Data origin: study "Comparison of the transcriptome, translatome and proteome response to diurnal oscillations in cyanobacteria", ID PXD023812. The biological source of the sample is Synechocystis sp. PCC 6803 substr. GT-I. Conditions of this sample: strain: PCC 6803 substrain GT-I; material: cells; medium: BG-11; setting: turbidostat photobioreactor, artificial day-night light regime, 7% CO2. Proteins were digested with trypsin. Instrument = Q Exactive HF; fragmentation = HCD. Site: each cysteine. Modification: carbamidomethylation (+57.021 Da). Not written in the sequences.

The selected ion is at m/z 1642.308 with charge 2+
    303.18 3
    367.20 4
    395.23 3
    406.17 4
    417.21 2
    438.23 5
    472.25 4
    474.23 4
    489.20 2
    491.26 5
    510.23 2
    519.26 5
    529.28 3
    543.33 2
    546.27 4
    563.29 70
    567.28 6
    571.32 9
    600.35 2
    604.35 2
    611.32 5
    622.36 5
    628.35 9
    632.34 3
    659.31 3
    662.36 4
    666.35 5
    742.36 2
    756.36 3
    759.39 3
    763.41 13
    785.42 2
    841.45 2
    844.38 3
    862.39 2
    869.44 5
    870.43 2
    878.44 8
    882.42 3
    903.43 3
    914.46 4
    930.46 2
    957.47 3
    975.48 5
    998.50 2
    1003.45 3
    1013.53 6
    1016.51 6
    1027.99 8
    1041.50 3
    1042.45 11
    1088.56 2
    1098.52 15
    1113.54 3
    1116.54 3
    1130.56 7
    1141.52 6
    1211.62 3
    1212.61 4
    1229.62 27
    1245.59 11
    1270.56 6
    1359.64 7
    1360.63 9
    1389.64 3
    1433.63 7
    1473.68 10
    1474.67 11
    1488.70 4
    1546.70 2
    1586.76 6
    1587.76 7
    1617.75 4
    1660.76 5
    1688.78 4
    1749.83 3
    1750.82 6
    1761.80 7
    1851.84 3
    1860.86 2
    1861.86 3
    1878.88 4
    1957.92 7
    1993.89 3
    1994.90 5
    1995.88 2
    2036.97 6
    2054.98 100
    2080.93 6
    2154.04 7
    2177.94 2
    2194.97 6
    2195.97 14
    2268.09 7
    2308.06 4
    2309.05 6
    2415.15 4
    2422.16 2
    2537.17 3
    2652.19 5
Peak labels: y3 +YGK at 367.20, y4 +A at 438.23, y5 +E at 567.28, y6 +V at 666.35, y8 +SE at 882.42, y9 +C at 1042.45, y10 +V at 1141.52, y11 +E at 1270.56, y12 +Y at 1433.63, y14 +NI at 1660.76, y15 +T at 1761.80, y16 +V at 1860.86, y17 +P at 1957.92, y18 +P at 2054.98, y18(2+) at 1027.99, y19 +V at 2154.04, y20 +N at 2268.09, y21 +F at 2415.15, b6 at 659.31, b7 +P at 756.36, b8 +L at 869.44, b9 +F at 1016.51, b10 +N at 1130.56, b11 +V at 1229.62, y18-18 at 2036.97, b9-18 at 998.50, b10-17 at 1113.54, b11-18 at 1211.62, b11-17 at 1212.61, a8 at 841.45, PPVT internal at 395.23, PLFN internal at 472.25, LDEM internal at 489.20, PLFNV internal at 571.32, PPVTNI internal at 622.36, y16 M+1 at 1861.86
Top hit: ILDEMGPLFNVPPVTNIYEVCSEVEAYGK
Certainty: 0.90
Mods: only the fixed ones; Calculated monoisotopic mass: 3282.5829 Da; Bonds covered: 19 of 28
Another precursor seems to contribute: GYQGLIDDLLNSDEYLNNFGYDTVPYQR [z=2] - y2 at 303.18, b4 at 406.17, b5 at 519.26, y4 at 563.29, b6 at 632.34, y5 at 662.36, y6 at 763.41, b8 at 862.39, y7 at 878.44, b9 at 975.48, y8 at 1041.50, b10 at 1088.56, y9 at 1098.52, y10 at 1245.59, y11 at 1359.64, y12 at 1473.68, y13 at 1586.76, y14 at 1749.83, y15 at 1878.88, y16 at 1993.89, y17 at 2080.93, y18 at 2194.97, y19 at 2308.06